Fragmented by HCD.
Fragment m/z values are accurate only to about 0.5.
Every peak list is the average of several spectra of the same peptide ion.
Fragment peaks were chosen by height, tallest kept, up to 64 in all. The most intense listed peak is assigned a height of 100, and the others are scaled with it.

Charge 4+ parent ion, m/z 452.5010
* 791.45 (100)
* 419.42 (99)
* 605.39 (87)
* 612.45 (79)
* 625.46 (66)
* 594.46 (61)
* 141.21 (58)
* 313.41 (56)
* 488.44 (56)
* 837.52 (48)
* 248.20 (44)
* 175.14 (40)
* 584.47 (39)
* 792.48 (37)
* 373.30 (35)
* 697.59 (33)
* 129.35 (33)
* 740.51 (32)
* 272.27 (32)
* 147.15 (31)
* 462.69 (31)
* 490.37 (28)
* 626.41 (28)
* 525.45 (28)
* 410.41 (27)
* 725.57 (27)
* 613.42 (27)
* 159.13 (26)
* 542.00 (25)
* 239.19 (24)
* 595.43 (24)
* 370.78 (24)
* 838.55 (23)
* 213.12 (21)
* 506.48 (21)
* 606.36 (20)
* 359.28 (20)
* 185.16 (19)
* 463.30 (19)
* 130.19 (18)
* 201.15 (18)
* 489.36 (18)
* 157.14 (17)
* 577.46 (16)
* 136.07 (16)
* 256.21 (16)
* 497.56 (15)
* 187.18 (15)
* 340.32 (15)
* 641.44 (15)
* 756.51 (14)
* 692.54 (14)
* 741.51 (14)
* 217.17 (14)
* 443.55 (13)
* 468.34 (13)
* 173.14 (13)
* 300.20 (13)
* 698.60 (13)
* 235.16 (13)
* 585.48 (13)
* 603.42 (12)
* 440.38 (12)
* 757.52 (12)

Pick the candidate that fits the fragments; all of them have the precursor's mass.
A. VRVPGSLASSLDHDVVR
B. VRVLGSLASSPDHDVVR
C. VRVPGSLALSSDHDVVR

Which one? B, VRVLGSLASSPDHDVVR. b and y ions with a match: 11 for A, 21 for B and 12 for C.

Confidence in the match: confident, 99%
Marked peaks: 419.42 (y7^2); 612.45 (b6); 625.46 (y5); 594.46 (b6-H2O); 313.41 (y5^2); 488.44 (y4); 837.52 (y7); 175.14 (y1); 373.30 (y3); 740.51 (y6); 462.69 (y8^2); 626.41 (y5+i); 525.45 (b5); 725.57 (b7); 613.42 (b6+i); 542.00 (y10^2); 239.19 (b2-NH3); 370.78 (y6^2); 838.55 (y7+i); 506.48 (y9^2); 489.36 (y4+i); 256.21 (b2 or y2-H2O); 187.18 (y3^2); 741.51 (y6+i); 468.34 (b4); 440.38 (a4)